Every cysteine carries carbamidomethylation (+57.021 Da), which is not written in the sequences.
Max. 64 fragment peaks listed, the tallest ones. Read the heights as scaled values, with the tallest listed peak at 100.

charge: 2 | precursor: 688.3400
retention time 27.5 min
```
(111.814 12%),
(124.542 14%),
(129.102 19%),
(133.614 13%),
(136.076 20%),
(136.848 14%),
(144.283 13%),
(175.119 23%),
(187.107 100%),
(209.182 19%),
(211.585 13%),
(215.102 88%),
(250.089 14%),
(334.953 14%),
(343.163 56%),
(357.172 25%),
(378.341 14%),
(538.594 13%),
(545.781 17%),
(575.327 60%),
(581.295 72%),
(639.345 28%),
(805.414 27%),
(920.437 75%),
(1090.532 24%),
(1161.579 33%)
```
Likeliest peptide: DVAGLDTEGSKQR - very likely, 90%
Calculated mass: 1374.6739 Da
Precursor mass error: -6.2 ppm
Explained intensity: 70%
Bonds covered: 7 of 12
Protein match: C-Jun-amino-terminal kinase-interacting protein 4 (SPAG9, O60271)
Protein's organism: Homo sapiens
Precursor neutral mass: 1374.665 Da
Labelled peaks: 175.119 y_1, 187.107 a_2, 215.102 b_2, 343.163 b_4, 545.781 y_10^2+, 575.327 y_5, 581.295 y_11^2+, 805.414 y_7, 920.437 y_8, 1090.532 y_10, 1161.579 y_11

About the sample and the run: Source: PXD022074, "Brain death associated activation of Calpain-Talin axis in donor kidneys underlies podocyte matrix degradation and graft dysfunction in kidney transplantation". The sample under study is from Homo sapiens. The sample: run type: fraction series; material: kidney cortex biopsy, pooled; fraction: gel slice 06. The sample was digested using trypsin. The data come from Q Exactive HF.